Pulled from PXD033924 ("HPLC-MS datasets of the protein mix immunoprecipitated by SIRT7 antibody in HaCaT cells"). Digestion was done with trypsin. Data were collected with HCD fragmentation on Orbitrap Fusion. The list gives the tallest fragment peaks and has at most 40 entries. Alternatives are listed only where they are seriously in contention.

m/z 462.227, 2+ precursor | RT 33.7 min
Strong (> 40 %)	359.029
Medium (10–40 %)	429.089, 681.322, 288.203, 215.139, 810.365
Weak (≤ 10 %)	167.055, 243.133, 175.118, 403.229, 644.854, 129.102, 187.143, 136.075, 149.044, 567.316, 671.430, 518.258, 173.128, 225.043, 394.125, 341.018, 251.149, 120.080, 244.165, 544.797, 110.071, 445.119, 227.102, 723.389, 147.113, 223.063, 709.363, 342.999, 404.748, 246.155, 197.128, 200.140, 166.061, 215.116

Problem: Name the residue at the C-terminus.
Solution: That is arginine (R).

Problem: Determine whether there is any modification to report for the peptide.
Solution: No, nothing to report.

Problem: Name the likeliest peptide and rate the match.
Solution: LEYDDLR
How sure: firm

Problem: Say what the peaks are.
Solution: y5 = 681.32 | y2 = 288.20 | a2 = 215.14 | y6 = 810.37 | b2 = 243.13 | y1 = 175.12 | y3 = 403.23 | imm. Y = 136.08 | y4 = 518.26 | internal YDD = 394.13

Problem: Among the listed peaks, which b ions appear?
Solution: b2.

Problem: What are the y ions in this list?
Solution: y1, y2, y3, y4, y5 and y6.

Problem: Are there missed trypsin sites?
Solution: No missed cleavages.